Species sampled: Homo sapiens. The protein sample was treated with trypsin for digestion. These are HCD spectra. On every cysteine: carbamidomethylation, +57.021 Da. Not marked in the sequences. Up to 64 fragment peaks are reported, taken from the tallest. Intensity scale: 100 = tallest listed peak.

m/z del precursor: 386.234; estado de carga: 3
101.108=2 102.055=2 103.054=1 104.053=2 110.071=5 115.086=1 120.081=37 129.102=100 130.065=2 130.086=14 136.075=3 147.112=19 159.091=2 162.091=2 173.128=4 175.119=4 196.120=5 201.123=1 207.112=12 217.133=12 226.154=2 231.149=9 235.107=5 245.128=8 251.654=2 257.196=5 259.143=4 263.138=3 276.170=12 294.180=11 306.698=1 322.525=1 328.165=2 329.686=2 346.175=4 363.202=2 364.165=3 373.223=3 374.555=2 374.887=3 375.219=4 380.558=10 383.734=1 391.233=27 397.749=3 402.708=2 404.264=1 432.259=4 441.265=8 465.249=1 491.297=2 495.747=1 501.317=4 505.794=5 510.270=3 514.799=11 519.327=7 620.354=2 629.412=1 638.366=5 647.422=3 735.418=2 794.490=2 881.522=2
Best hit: KFSFKKPFK
Reliability: 0.99
PTMs: none | Chemical formula: C59H89N13O11 | Theoretical neutral mass: 1155.6805 Da | From protein: MARCKS-related protein (MARCKSL1, P49006) | Residues: 91-99 | Measured neutral mass: 1155.680 Da | Stretches of unproven order: none
Explained peaks: 147.11 is y1, 294.18 is y2, 391.23 is y3, 196.12 is y3^2+, 519.33 is y4, 647.42 is y5, 794.49 is y6, 397.75 is y6^2+, 881.52 is y7, 441.27 is y7^2+, 514.80 is y8^2+, 276.17 is b2, 363.20 is b3, 510.27 is b4, 638.37 is b5, 383.73 is b6^2+, 432.26 is b7^2+, 505.79 is b8^2+, 129.10 is y1-H2O, 130.09 is y1-NH3, 373.22 is y3-H2O, 501.32 is y4-H2O, 251.65 is y4-NH3^2+, 259.14 is b2-NH3, 346.18 is b3-NH3, 620.35 is b5-H2O, 375.22 is b6-NH3^2+, 101.11 is a1, 380.56 is parent-NH3^3+, 207.11 is internal-FS-CO, 217.13 is internal-PF-CO, 226.15 is internal-KP, 235.11 is internal-FS, 245.13 is internal-PF, 257.20 is internal-KK, 404.26 is internal-FKK, 491.30 is internal-SFKK, 120.08 is F immonium